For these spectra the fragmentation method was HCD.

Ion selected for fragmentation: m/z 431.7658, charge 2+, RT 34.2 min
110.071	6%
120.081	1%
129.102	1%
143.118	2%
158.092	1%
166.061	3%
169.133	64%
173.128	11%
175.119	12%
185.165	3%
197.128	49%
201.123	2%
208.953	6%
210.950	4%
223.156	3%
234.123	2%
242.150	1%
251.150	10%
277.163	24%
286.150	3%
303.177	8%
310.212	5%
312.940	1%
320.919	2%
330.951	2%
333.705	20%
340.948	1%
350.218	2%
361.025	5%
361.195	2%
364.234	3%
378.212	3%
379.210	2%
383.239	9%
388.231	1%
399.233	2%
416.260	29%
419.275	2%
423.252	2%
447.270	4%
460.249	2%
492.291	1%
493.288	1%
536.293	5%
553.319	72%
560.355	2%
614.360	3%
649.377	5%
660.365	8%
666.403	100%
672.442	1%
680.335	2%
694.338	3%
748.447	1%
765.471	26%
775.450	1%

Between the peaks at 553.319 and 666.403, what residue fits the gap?
Gap 113.084: leucine or isoleucine (L/I), residue mass 113.084.

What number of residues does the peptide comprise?
7 amino acid residues.

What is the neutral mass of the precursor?
First m/z − 1.00728, then × 2: 861.517 Da.

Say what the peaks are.
  175.119 y1 +R
  303.177 y2 +Q
  416.260 y3 +L
  553.319 y4 +H
  277.163 y4++
  666.403 y5 +I
  333.705 y5++
  765.471 y6 +V
  383.239 y6++
  197.128 b2 +PV
  310.212 b3 +I
  447.270 b4 +H
  560.355 b5 +L
  158.092 y1-NH3
  286.150 y2-NH3
  399.233 y3-NH3
  536.293 y4-NH3
  649.377 y5-NH3
  748.447 y6-NH3
  169.133 a2
  419.275 a4
  423.252 precursor-NH3++
  223.156 internal IH-CO
  242.150 internal LQ
  251.150 internal IH
  350.218 internal VIH
  364.234 internal IHL
  379.210 internal HLQ
  492.291 internal IHLQ
  110.071 imm. H

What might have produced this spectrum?
PVIHLQR
ID confidence: 0.99

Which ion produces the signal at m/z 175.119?
Identity of m/z 175.119: y1 - the last residue (R), charge 1+.